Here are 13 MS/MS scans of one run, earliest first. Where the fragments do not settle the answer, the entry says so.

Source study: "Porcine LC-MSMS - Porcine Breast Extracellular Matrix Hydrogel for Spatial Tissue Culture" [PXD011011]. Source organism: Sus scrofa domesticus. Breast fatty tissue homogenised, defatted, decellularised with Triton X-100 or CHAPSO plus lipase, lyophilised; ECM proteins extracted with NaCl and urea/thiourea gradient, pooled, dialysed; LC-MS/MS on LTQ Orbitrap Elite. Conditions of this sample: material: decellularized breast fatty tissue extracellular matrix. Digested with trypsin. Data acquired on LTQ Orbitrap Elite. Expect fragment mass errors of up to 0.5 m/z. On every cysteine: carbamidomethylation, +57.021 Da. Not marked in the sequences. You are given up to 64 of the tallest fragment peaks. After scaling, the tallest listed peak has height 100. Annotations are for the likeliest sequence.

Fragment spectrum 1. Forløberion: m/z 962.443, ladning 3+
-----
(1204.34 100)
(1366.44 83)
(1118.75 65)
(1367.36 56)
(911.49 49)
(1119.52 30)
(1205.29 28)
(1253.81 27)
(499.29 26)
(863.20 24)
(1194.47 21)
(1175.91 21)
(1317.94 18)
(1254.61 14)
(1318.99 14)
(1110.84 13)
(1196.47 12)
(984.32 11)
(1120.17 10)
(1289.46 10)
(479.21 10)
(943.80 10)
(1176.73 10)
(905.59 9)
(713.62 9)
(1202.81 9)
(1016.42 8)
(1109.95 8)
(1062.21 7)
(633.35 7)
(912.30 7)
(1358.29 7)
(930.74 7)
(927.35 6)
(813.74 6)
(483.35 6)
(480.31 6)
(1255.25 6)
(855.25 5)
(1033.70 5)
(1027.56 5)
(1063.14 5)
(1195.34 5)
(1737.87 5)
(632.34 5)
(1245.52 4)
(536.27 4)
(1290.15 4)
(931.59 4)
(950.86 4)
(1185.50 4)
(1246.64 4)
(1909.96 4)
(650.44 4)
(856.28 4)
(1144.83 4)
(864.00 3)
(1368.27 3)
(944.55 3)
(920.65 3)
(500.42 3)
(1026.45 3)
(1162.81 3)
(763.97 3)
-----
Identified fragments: 479.21 b6+, 499.29 y5+, 500.42 y5+ 13C, 536.27 b7+, 632.34 b8-H2O+, 633.35 b8-NH3+, 650.44 b8+, 713.62 y15++, 855.25 y9+, 856.28 y9+ 13C, 863.20 y18++, 911.49 y30+++, 930.74 b21++, 943.80 y31+++, 984.32 y21++, 1026.45 y11+, 1062.21 y23++, 1118.75 y24++, 1175.91 y25++, 1194.47 b27++, 1204.34 y26++, 1253.81 y27++, 1289.46 y28++, 1317.94 y29++, 1366.44 y30++
ID: GPPGAVGNP[+15.9949]GVNGAP[+15.9949]GEAGRDGNPGSDGPP[+15.9949]GR
Posterior probability: 0.30
Other contenders: GPPGAVGNP[+15.9949]GVNGAP[+15.9949]GEAGRDGNP[+15.9949]GSDGPPGR, 0.10

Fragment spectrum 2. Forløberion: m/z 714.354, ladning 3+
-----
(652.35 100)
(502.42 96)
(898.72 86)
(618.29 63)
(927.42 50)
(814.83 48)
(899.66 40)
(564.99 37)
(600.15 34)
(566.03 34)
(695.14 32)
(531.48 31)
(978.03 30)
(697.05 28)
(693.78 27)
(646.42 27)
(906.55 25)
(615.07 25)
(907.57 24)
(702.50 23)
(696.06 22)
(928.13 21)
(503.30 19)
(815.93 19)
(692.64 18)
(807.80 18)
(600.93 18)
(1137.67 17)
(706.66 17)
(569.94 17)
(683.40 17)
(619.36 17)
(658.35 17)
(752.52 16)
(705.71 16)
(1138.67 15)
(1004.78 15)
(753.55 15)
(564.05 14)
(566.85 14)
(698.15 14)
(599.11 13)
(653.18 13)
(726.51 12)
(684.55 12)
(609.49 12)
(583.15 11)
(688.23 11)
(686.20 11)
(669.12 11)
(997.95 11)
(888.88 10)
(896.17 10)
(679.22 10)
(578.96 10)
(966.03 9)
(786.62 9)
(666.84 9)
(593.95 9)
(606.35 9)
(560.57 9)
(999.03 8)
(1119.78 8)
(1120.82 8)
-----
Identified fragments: 502.42 y11++, 618.29 b14++ or y21+++, 652.35 y22+++, 695.14 b16++ or y23+++, 752.52 y8+, 814.83 y18++, 898.72 y20++, 906.55 y10+, 927.42 y21++, 1137.67 b13+, 1138.67 b13+ 13C
ID: GETGPAGRPGEAGPPGPPGPAGEK picked at isotope +1
Posterior probability: 0.45

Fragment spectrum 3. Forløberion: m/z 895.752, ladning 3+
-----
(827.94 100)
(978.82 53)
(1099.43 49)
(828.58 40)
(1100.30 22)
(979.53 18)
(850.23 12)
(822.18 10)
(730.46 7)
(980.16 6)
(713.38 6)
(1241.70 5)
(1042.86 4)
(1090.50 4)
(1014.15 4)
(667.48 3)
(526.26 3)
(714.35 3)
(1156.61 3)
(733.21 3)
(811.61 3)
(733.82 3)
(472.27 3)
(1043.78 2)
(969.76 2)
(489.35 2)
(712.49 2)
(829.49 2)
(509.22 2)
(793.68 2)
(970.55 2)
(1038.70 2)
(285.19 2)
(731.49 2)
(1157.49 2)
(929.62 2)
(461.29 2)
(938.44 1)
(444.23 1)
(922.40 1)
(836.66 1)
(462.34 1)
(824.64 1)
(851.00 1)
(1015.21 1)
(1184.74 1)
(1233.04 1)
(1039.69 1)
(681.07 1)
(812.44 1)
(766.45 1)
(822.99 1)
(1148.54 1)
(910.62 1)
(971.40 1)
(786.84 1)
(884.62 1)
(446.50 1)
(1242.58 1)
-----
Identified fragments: 489.35 b5+, 667.48 y7+, 712.49 b8-H2O+, 713.38 b8-NH3+, 714.35 b8-NH3+ 13C, 730.46 b8+, 731.49 b8+ 13C, 733.21 y25+++, 811.61 y9+, 812.44 y9+ 13C, 822.18 y28-H2O+++ or y28-NH3+++, 827.94 y28+++, 850.23 y19++, 978.82 y22++, 1014.15 y23++, 1042.86 y24++, 1099.43 y25++
ID: GFP[+15.9949]GNP[+15.9949]GAP[+15.9949]GSP[+15.9949]GPAGHQGAVGSP[+15.9949]GPAGPR
Posterior probability: 0.65

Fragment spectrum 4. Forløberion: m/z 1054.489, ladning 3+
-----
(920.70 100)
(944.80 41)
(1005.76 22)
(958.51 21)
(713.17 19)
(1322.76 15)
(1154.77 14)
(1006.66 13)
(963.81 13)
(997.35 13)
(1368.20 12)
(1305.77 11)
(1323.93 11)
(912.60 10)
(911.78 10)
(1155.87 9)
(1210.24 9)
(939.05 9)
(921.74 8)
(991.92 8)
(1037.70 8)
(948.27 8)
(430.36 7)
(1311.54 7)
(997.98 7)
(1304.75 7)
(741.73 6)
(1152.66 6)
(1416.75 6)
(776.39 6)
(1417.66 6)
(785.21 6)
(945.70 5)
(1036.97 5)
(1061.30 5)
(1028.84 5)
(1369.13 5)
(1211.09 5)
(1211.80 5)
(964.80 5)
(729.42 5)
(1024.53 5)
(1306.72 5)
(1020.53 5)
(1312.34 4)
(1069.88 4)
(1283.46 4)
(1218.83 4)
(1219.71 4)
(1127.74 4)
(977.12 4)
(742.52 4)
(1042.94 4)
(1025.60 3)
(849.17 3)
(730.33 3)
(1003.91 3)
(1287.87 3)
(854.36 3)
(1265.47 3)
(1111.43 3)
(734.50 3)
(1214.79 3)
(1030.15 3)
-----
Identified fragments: 430.36 y4+, 713.17 y14++, 729.42 y7+, 785.21 y16++, 854.36 b9+, 920.70 y19++, 944.80 y29+++, 963.81 y30+++, 977.12 y20++, 997.35 y31+++ or y21-NH3++, 1005.76 y21++, 1024.53 b11+, 1025.60 b11+ 13C, 1069.88 y22++, 1152.66 b12+, 1154.77 y24++, 1214.79 y12+, 1218.83 y25++, 1304.75 b14-H2O+, 1305.77 b14-NH3+, 1306.72 b14-NH3+ 13C, 1322.76 b14+, 1323.93 b14+ 13C
ID: GDTGPP[+15.9949]GQQGLQGLP[+15.9949]GTSGPP[+15.9949]GENGKP[+15.9949]GEP[+15.9949]GP[+15.9949]K
Posterior probability: 0.30
Other contenders: GDTGPP[+15.9949]GQQGLQGLP[+15.9949]GTSGP[+15.9949]PGENGKP[+15.9949]GEP[+15.9949]GP[+15.9949]K, 0.05

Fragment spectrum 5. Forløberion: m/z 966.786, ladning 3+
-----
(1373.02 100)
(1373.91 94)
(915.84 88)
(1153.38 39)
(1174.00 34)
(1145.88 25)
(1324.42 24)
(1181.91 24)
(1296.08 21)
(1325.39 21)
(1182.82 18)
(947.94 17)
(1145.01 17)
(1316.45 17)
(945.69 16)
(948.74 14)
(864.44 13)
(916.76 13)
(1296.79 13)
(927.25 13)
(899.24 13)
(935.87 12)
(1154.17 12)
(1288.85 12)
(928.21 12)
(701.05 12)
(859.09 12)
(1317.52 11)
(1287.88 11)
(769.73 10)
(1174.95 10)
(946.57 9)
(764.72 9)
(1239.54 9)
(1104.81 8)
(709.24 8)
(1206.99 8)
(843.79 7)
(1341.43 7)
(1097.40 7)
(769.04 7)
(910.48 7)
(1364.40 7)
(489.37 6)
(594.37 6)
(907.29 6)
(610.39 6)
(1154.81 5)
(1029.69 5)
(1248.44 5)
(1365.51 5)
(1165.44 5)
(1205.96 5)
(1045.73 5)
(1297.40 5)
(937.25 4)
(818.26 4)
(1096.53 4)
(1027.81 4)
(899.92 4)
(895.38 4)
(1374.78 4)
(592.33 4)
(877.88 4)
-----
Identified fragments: none
ID: unidentified

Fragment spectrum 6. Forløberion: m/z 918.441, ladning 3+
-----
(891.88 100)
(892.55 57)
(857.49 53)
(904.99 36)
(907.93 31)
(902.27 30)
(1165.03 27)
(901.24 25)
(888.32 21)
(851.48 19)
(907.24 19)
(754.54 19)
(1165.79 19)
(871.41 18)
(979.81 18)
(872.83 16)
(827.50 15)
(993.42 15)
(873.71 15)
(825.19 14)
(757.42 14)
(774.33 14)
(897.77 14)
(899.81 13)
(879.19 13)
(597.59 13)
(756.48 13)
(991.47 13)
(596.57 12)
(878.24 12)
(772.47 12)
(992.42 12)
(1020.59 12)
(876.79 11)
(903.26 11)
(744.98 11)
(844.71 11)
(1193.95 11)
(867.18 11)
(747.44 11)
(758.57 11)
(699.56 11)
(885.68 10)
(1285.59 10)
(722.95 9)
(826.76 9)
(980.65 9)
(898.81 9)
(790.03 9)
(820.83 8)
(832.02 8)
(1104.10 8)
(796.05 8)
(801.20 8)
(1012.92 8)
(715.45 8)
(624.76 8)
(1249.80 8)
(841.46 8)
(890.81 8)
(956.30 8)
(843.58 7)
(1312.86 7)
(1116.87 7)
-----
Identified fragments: 715.45 y7+, 772.47 y8+, 843.58 y9+, 899.81 b20++, 901.24 y20++, 991.47 b22++, 993.42 b11-NH3+
ID: QGPSGPSGERGPPGPMGPPGLAGPP[+15.9949]GESGR
Posterior probability: 0.30

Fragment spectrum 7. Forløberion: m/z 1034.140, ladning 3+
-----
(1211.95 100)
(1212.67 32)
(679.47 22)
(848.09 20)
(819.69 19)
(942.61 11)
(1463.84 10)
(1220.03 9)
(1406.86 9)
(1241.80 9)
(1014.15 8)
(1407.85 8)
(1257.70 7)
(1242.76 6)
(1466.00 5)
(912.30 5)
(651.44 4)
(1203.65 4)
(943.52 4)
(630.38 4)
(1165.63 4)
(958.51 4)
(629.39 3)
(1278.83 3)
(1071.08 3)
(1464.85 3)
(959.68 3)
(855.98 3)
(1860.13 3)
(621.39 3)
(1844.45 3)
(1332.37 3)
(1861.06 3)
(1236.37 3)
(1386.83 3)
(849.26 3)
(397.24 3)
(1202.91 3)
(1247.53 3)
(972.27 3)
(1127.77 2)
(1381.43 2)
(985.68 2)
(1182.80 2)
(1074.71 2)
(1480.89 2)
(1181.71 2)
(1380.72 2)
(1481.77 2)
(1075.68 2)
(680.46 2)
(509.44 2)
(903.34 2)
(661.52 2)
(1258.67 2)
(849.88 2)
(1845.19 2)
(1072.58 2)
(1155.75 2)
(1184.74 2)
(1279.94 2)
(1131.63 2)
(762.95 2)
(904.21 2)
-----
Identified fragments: 621.39 y13++, 630.38 y6+, 651.44 a8+, 679.47 b8+, 680.46 b8+ 13C, 819.69 y17++, 848.09 y18++, 912.30 y19++, 942.61 y10+, 943.52 y10+ 13C, 985.68 y20++, 1014.15 y21++, 1071.08 b23-H2O++, 1074.71 b12+, 1131.63 b13+, 1211.95 y25++, 1236.37 b27++, 1241.80 y13+, 1242.76 y13+ 13C, 1247.53 y26++, 1278.83 b14+, 1279.94 b14+ 13C, 1332.37 y28++, 1380.72 y29++, 1386.83 b30++, 1406.86 b15+, 1407.85 b15+ 13C, 1463.84 b16+ or b32++, 1466.00 y31++, 1860.13 b20+, 1861.06 b20+ 13C
ID: GLP[+15.9949]GPP[+15.9949]GAP[+15.9949]GPQGFQGPP[+15.9949]GEP[+15.9949]GEPGASGPM[+15.9949]GPR
Posterior probability: 0.35
Other contenders: GLP[+15.9949]GPP[+15.9949]GAP[+15.9949]GPQGFQGP[+15.9949]PGEP[+15.9949]GEPGASGPM[+15.9949]GPR, 0.10; GLP[+15.9949]GPP[+15.9949]GAP[+15.9949]GPQGFQGPPGEP[+15.9949]GEP[+15.9949]GASGPM[+15.9949]GPR, 0.10; GLP[+15.9949]GPP[+15.9949]GAP[+15.9949]GPQGFQGP[+15.9949]PGEP[+15.9949]GEPGASGP[+15.9949]MGPR, 0.05

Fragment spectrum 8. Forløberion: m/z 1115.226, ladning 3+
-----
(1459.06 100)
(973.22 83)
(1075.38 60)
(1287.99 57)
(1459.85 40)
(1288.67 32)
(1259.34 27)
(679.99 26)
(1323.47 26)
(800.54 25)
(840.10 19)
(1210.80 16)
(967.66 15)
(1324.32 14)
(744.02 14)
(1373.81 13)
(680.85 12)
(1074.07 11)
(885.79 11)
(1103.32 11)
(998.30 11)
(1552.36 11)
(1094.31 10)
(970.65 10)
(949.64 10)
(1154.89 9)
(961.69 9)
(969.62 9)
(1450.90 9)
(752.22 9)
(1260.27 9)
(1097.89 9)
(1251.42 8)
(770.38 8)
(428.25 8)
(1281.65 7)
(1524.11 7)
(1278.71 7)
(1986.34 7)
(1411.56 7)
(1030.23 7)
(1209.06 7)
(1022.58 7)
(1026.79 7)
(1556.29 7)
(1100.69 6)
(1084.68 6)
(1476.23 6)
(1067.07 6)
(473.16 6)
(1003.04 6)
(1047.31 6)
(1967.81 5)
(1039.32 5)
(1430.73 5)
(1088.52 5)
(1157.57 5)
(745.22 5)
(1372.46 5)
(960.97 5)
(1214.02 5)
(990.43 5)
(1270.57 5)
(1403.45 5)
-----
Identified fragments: 428.25 b5+, 679.99 y13++, 744.02 y15++, 752.22 b9-H2O+, 770.38 b9+, 800.54 y16++, 840.10 y26+++, 885.79 y18++, 949.64 y19++, 973.22 y31+++, 998.30 y20++, 1026.79 y21++, 1075.38 y22++, 1094.31 b13+, 1210.80 y25++, 1259.34 y26++, 1278.71 y27-H2O++, 1287.99 y27++, 1323.47 y28++, 1373.81 y29++, 1459.06 y31++
ID: GPSGEP[+15.9949]GTAGPP[+15.9949]GTPGPQGILGAPGFLGLP[+15.9949]GSRGER
Posterior probability: 0.20
Other contenders: GPSGEP[+15.9949]GTAGPP[+15.9949]GTPGPQGILGAP[+15.9949]GFLGLPGSRGER, 0.20

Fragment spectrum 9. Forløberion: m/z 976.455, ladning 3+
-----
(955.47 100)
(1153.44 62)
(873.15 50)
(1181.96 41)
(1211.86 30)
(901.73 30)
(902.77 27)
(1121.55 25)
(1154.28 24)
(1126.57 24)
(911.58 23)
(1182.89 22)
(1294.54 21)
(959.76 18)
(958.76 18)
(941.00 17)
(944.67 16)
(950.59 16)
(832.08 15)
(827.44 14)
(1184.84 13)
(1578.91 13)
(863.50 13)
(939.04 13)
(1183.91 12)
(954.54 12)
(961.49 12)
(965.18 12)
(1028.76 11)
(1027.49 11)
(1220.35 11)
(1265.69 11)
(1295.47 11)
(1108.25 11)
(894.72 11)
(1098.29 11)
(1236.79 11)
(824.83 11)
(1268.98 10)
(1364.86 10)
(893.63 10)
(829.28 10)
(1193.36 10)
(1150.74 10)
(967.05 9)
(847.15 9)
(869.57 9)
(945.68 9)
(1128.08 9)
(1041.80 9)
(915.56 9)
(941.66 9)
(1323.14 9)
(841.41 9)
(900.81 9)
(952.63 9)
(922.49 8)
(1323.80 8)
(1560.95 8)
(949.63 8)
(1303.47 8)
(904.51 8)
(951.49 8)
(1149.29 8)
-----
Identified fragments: 832.08 b18++, 873.15 y15++, 901.73 y16++, 1027.49 b11+, 1126.57 b12+, 1153.44 y21++, 1181.96 y22++, 1211.86 b24++, 1265.69 y10+
ID: GPEGPQGPP[+15.9949]GHVGPP[+15.9949]GPDECEILDIVM[+15.9949]K
Posterior probability: 0.30

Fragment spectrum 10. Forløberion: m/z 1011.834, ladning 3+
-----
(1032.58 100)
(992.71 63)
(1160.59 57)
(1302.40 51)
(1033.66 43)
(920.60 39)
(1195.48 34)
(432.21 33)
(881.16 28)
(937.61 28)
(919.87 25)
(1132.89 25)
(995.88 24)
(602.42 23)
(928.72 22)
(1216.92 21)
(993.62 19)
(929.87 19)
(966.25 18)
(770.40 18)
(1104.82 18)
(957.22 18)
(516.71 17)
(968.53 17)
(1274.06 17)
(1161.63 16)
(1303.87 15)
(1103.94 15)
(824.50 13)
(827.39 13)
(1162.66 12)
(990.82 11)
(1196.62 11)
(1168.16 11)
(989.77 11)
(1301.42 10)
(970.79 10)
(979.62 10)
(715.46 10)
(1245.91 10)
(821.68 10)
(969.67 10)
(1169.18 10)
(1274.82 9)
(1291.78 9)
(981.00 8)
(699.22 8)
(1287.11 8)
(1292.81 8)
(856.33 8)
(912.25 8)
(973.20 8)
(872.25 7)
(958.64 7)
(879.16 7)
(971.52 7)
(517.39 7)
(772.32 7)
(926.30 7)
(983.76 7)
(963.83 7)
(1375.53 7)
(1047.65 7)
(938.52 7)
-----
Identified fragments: 432.21 y4+, 602.42 y6+, 699.22 b8+, 715.46 y7+, 770.40 b9+, 824.50 b19++, 827.39 b10+, 881.16 b20++, 928.72 b21-H2O++, 937.61 b21++, 957.22 b22-H2O++, 966.25 b22++, 970.79 y20++, 992.71 b23-H2O++, 1032.58 y10+, 1033.66 y10+ 13C, 1132.89 y24++, 1160.59 y12+, 1161.63 y12+ 13C, 1168.16 y25++, 1195.48 b14+, 1196.62 b14+ 13C, 1216.92 b27++, 1303.87 y28++
ID: GPSGEP[+15.9949]GTAGPP[+15.9949]GTP[+15.9949]GPQGILGAP[+15.9949]GFLGLP[+15.9949]GSR
Posterior probability: 0.25
Other contenders: GPSGEP[+15.9949]GTAGP[+15.9949]PGTP[+15.9949]GPQGILGAP[+15.9949]GFLGLP[+15.9949]GSR, 0.05

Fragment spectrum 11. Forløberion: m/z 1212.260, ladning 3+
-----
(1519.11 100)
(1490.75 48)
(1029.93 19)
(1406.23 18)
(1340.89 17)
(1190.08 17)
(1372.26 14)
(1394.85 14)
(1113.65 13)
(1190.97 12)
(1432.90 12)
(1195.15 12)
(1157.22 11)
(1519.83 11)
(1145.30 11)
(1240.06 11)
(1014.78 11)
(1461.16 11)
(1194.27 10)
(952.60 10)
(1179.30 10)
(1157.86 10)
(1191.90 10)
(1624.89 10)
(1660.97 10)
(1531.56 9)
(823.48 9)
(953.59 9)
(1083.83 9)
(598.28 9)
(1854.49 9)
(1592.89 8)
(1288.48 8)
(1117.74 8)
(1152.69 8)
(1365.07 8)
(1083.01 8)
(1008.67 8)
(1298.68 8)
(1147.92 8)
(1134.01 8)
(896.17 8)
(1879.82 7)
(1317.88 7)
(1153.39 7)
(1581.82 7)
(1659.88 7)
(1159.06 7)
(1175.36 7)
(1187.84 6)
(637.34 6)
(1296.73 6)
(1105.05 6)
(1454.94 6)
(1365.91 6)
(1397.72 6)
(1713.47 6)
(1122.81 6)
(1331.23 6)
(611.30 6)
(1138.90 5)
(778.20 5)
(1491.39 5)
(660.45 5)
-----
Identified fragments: 598.28 b7+ or y5+, 637.34 b8-H2O+, 823.48 y7+, 1083.83 y9+, 1113.65 y21++, 1152.69 y10-H2O+, 1157.86 b14+, 1159.06 b14+ 13C, 1317.88 y11+, 1340.89 b30-H2O++, 1365.07 y27++, 1406.23 b31++, 1432.90 y12+, 1454.94 b32++, 1519.11 y31++ or b33++, 1659.88 b20+
ID: TGDAGPVGPPGPPGPPGPPGPPSGGFDFSFLPQPPQEK picked at isotope +1
Posterior probability: 0.85
Elemental formula: C168H241N41O50
Organism: Sus scrofa

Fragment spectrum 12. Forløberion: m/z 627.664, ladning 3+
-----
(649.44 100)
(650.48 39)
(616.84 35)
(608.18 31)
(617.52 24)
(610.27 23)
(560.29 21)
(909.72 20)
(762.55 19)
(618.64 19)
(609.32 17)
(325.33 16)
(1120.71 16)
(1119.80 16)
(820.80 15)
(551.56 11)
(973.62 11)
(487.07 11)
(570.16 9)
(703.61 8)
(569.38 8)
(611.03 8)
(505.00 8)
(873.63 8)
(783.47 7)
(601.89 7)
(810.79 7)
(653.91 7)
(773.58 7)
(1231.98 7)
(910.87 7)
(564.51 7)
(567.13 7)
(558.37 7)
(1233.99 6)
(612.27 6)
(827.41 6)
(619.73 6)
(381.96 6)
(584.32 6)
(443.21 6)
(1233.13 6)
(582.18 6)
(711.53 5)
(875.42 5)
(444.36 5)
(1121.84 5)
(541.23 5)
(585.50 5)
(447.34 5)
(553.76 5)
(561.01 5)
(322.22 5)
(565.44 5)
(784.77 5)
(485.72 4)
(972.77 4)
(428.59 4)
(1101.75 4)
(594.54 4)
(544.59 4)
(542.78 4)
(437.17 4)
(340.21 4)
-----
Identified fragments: 325.33 y5++, 487.07 b9++, 505.00 y8++, 551.56 b10-H2O++, 558.37 b5-H2O+, 560.29 b10++, 608.18 b11-H2O++, 616.84 b11++, 649.44 y5+, 650.48 y5+ 13C, 762.55 y6+, 784.77 y13++, 873.63 b8+, 909.72 y7+, 910.87 y7+ 13C, 972.77 b9+, 1101.75 b10-H2O+, 1119.80 b10+
ID: EIAFDPSLVFIPTEFR
Posterior probability: 0.90
Elemental formula: C90H133N19O25
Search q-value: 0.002

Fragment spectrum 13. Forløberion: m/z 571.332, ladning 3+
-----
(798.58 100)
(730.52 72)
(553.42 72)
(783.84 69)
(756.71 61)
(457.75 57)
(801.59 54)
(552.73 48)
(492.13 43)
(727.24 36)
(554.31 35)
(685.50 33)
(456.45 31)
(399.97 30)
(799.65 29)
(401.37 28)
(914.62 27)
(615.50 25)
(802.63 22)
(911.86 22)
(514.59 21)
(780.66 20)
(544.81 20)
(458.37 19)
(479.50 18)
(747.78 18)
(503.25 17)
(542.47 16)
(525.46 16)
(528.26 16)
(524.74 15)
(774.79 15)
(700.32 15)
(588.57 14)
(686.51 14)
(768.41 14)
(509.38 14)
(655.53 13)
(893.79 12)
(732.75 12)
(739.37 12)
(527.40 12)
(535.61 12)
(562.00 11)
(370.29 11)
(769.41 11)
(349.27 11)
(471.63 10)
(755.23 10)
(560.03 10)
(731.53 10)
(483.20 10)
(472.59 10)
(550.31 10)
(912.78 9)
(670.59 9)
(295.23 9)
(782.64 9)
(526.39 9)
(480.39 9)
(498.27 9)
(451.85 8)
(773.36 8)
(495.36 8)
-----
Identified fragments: 399.97 b7++, 401.37 y7++, 456.45 b8++, 457.75 y8++, 492.13 b9++, 514.59 y9++, 615.50 y5+, 670.59 b12++, 685.50 b6+, 686.51 b6+ 13C, 727.24 b13++, 730.52 y6+, 731.53 y6+ 13C, 756.71 y13++, 783.84 b14++, 798.58 b7+, 799.65 b7+ 13C, 801.59 y7+, 802.63 y7+ 13C, 914.62 y8+
ID: SLLEELILADNQLLK
Posterior probability: 0.99
Elemental formula: C77H134N18O25
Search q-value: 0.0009
Organism: Sus scrofa